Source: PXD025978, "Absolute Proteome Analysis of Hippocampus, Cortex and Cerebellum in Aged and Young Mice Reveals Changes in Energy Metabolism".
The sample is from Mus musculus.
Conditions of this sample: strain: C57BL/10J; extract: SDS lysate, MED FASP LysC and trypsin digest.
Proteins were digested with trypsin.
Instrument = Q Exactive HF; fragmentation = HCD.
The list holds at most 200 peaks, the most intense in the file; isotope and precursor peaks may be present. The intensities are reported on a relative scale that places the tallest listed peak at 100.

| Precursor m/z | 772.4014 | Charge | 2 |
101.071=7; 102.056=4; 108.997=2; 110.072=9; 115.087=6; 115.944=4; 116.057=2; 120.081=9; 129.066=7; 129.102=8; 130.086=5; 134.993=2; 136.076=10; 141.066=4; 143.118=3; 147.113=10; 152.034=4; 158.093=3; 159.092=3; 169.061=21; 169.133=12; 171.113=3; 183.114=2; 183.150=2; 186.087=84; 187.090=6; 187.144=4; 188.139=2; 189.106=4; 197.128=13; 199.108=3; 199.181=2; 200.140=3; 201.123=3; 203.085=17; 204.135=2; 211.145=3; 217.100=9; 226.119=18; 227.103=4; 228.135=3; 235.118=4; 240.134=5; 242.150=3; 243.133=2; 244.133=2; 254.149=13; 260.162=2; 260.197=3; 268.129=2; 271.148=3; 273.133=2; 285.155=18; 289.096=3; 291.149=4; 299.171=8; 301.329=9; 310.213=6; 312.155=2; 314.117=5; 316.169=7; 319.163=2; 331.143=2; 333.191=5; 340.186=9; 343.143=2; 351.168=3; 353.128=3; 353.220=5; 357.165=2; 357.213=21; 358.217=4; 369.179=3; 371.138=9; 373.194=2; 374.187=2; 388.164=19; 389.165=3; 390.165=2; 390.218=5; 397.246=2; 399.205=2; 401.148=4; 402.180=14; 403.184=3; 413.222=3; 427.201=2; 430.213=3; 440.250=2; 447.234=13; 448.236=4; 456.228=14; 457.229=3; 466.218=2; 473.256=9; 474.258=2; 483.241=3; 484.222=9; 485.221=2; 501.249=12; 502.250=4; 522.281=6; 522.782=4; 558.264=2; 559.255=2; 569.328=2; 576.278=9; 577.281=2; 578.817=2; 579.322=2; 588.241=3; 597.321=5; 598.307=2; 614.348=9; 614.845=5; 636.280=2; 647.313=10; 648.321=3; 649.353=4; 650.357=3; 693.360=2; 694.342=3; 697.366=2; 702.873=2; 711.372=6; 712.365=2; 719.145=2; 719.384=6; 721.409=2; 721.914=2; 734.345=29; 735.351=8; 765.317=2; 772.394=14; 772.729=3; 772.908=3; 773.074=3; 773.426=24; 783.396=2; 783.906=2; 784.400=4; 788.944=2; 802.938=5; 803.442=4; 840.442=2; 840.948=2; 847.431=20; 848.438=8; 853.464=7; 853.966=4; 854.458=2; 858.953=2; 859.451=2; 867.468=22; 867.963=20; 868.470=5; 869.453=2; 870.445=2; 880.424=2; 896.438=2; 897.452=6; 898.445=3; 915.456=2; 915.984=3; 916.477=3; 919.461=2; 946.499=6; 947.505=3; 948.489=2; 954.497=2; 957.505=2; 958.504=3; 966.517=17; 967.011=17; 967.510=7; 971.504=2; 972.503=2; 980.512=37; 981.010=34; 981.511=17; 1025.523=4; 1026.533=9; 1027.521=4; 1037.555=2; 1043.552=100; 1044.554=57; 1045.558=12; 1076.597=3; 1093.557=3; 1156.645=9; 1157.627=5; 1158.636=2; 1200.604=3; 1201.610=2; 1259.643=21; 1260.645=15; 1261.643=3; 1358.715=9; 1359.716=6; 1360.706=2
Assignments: {"147.113": "y1", "333.191": "y2", "447.234": "y3", "576.278": "y4", "647.313": "y5", "734.345": "y6", "847.431": "y7", "946.499": "y8", "1043.552": "y9", "522.281": "y9++", "1156.645": "y10", "578.817": "y10++", "1259.643": "y11", "1358.715": "y12", "186.087": "b2", "285.155": "b3", "388.164": "b4", "501.249": "b5", "598.307": "b6", "697.366": "b7", "129.102": "y1-H2O", "130.086": "y1-NH3", "316.169": "y2-NH3", "430.213": "y3-NH3", "558.264": "y4-H2O", "559.255": "y4-NH3", "1026.533": "y9-NH3", "169.061": "b2-NH3", "268.129": "b3-NH3", "371.138": "b4-NH3", "483.241": "b5-H2O", "484.222": "b5-NH3", "158.093": "a2", "473.256": "a5", "169.133": "int PV-CO", "183.114": "int IS-H2O", "183.150": "int LP-CO", "189.106": "int CL-CO", "197.128": "int PV", "200.140": "int QV-CO", "201.123": "int IS", "203.085": "int VC", "211.145": "int LP", "217.100": "int CL", "228.135": "int QV", "310.213": "int LPV", "331.143": "int QVC", "397.246": "int PVIS", "413.222": "int VCLP", "597.321": "int PVISAE", "101.071": "Imm-Q", "102.056": "Imm-E", "159.092": "Imm-W", "187.090": "b2 isotope", "389.165": "b4 isotope", "448.236": "y3 isotope", "474.258": "a5 isotope", "485.221": "b5-NH3 isotope", "502.250": "b5 isotope", "522.782": "y9++ isotope", "577.281": "y4 isotope", "579.322": "y10++ isotope", "648.321": "y5 isotope", "735.351": "y6 isotope", "848.438": "y7 isotope", "947.505": "y8 isotope", "1044.554": "y9 isotope", "1045.558": "y9 2nd isotope", "1260.645": "y11 isotope", "1261.643": "y11 2nd isotope", "1359.716": "y12 isotope"}
Assignment: GQVCLPVISAENWK (firm)
Mods: none | Molecular formula: C69H110N18O20S | Monoisotopic mass: 1542.7864 Da | Precursor mass error: +1.2 ppm | Intensity explained: 52% | Bonds covered: 12 of 13 | Organism: Mus musculus | Precursor neutral mass: 1542.788 Da | Residues whose order the peaks leave open: G1-Q2